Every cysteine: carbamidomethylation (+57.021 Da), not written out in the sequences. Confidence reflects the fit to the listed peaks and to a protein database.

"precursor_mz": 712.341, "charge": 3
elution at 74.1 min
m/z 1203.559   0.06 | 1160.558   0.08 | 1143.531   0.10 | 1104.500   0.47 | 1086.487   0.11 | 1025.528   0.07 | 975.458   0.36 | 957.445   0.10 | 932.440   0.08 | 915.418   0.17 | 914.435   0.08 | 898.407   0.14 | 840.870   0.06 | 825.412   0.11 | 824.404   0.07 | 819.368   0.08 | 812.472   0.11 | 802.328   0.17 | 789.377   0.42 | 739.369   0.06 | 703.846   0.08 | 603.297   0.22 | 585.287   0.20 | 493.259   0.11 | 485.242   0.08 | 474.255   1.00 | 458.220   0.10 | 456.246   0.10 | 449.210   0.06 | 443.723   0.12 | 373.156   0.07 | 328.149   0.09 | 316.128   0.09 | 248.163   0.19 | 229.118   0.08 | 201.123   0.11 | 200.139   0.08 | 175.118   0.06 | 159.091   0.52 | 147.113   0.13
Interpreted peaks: 147.11 is y1, 248.16 is y2, 474.26 is y4, 603.30 is y5, 789.38 is y6, 975.46 is y7, 1104.50 is y8, 1203.56 is y9, 819.37 is b7, 932.44 is b8, 1160.56 is b10, 456.25 is y4-H2O, 229.12 is y4-NH3 2+, 585.29 is y5-H2O, 957.45 is y7-H2O, 1086.49 is y8-H2O, 802.33 is b7-NH3, 914.44 is b8-H2O, 915.42 is b8-NH3, 1143.53 is b10-NH3, 316.13 is internal EW, 328.15 is internal PET, 159.09 is imm W
Peptide: QFDKEGNLVEWWEPETK 99%
PTMs: none
Molecular formula: C98H139N23O31
Bonds covered: 9 of 16
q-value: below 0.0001
From protein: Membrane metallo-endopeptidase-like 1 (A0A7M7H6E2)
Observed mass: 2134.001 Da
Stretches of unproven order: Q1-N7, P14-E15

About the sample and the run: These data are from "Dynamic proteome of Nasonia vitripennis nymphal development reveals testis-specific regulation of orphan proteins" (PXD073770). Taxon: Nasonia vitripennis. Digest: trypsin. Which instrument? Q Exactive HF.